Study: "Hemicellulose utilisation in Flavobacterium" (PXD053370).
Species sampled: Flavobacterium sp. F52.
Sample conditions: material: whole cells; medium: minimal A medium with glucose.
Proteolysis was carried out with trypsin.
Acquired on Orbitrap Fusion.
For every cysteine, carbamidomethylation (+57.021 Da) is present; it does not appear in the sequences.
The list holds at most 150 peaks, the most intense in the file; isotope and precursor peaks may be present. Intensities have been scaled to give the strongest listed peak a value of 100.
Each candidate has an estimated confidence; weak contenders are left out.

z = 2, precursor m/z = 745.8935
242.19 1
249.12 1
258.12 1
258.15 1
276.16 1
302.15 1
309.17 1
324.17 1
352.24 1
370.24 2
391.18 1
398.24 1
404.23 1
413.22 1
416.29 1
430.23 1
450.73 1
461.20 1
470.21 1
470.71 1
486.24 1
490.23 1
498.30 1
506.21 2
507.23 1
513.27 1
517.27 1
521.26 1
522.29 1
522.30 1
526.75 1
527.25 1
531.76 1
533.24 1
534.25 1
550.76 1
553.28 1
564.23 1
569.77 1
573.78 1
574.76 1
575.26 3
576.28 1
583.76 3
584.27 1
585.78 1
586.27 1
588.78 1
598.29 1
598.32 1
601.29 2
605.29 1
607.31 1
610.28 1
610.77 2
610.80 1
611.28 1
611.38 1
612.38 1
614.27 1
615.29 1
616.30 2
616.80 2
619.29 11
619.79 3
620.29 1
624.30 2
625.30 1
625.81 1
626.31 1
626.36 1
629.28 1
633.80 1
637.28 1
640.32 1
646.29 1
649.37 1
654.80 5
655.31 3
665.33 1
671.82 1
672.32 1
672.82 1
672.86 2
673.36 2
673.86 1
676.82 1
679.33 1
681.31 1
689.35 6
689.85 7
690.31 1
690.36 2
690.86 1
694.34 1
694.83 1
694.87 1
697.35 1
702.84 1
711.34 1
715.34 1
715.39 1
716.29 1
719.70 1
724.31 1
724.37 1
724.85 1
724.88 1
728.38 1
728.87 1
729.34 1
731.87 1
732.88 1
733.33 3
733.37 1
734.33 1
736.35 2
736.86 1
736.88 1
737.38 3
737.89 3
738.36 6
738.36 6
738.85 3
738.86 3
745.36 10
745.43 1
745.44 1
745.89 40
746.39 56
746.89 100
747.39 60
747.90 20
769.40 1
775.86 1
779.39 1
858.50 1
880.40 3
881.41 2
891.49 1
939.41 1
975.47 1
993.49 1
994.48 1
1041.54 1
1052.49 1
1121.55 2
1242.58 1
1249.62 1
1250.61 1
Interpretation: LKQQLFNLDDEK
Estimated confidence: almost certain
Modified residues: none; Molecular formula: C66H107N17O22; Calculated monoisotopic mass: 1489.7777 Da; Precursor error: -3.5 ppm; Share of listed intensity explained: 68%; Bond coverage: 10 of 11; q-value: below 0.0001; Precursor neutral mass: 1489.772 Da
Labelled peaks: b2 (242.19) | y2-H2O (258.15) | y2 (276.16) | b3-H2O (352.24) | b3 (370.24) | y3 (391.18) | int. FNLD (490.23) | b4 (498.30) | y4 (506.21) | int. QQLF (517.27) | y5-H2O (601.29) | b5 (611.38) | y10-H2O++ (616.30) | y10-NH3++ (616.80) | y5 (619.29) | y5 M+1 (620.29) | y11++ (689.35) | y11++ M+1 (689.85) | y11++ M+2 (690.36) | y11++ M+3 (690.86) | y6-H2O (715.34) | y6 (733.33) | y6 M+1 (734.33) | prec-H2O++ (736.88) | prec-NH3++ (737.38) | prec-NH3++ M+1 (737.89) | prec++ (745.89) | prec++ M+1 (746.39) | prec++ M+2 (746.89) | prec++ M+3 (747.39) | y7 (880.40) | y7 M+1 (881.41) | y8-H2O (975.47) | y8 (993.49) | y8 M+1 (994.48) | y9 (1121.55) | y10 (1249.62)